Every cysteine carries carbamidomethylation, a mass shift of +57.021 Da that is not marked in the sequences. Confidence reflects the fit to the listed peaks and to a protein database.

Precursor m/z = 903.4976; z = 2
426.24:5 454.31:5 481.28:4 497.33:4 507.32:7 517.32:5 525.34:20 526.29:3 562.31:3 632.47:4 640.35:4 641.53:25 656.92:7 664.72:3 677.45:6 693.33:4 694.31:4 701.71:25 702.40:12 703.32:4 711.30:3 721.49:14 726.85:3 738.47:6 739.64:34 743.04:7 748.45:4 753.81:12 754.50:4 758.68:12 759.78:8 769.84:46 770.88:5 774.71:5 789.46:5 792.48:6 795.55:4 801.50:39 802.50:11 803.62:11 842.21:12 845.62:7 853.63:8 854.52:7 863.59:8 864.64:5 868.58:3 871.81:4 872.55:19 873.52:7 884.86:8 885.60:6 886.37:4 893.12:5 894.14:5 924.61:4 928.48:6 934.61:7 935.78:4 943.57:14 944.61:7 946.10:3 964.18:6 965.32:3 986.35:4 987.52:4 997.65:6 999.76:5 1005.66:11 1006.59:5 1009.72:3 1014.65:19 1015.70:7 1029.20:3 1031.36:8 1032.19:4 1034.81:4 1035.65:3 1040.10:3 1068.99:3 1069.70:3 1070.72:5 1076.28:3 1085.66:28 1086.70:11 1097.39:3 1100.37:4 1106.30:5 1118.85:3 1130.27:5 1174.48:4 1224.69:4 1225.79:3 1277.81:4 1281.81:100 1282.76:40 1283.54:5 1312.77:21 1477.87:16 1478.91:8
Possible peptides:
* VTGAPVPVAAAAPAAAAASSR [0.99]
Chemical formula: C78H132N24O25
Calculated monoisotopic mass: 1804.9795 Da
Explained intensity: 54%
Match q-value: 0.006
Protein: TOG domain-containing protein (CHLRE_03g149800v5, A0A2K3DVM6)
Position in protein: 1109-1129
Protein's organism: Chlamydomonas reinhardtii
Observed mass: 1804.981 Da
Peak annotations: 1281.81 y15; 1282.76 y15 M+1; 801.50 y9; 739.64 y17^2; 1085.66 y13; 641.53 y15^2; 525.34 b6; 1014.65 y12; 872.55 y10; 1477.87 y17; 943.57 y11; 721.49 b8; 803.62 y19^2; 802.50 y9 M+1; 1086.70 y13 M+1; 1005.66 b12; 863.59 b10; 1478.91 y17 M+1; 1015.70 y12 M+1; 934.61 b11; 507.32 b6-H2O; 873.52 y10 M+1; 944.61 y11 M+1; 792.48 b9; 1006.59 b12 M+1; 864.64 b10 M+1; 426.24 b5; 497.33 a6; 935.78 b11 M+1; 526.29 b6 M+1; 562.31 y6

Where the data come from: The sample is from Chlamydomonas reinhardtii. Experimental condition: run type: fraction series; strain: UTEX 2337 (cell wall-less); material: whole cells; extract: nuclear extract (CelLytic PN kit); method: size exclusion fractionation (BioSep-SEC-s4000), Orbitrap Fusion; fraction: 27. For digestion, trypsin was used. MS2 resolution: low (0.5 m/z tolerance).